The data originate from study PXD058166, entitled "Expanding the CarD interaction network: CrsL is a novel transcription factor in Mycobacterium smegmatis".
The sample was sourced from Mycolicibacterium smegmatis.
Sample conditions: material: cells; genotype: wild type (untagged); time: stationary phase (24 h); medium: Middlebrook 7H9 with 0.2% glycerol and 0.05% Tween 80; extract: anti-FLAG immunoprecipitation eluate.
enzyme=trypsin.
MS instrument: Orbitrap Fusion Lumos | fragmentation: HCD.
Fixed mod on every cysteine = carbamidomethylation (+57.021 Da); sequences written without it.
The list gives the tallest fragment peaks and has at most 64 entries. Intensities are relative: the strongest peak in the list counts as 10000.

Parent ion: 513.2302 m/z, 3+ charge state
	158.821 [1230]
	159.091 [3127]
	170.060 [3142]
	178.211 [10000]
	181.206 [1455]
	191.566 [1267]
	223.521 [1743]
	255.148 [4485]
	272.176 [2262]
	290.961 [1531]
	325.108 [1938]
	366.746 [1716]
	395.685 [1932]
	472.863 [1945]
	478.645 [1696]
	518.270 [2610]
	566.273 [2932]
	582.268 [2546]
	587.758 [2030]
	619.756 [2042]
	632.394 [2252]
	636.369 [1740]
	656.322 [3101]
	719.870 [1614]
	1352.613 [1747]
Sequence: WLMDAMHAPYM(+15.99)R
Reliability: 75%
Lower-ranked matches: WLMDAM(+15.99)HAPYMR [10%]; WLM(+15.99)DAMHAPYMR [5%]
Measured neutral mass: 1536.669 Da
What each peak is, taking the likeliest candidate: 159.091 = W immonium | 272.176 = a_2 | 395.685 = y_6 2+ | 518.270 = y_4-CH4SO | 582.268 = y_4 | 587.758 = y_10-CH4SO 2+ | 619.756 = y_10 2+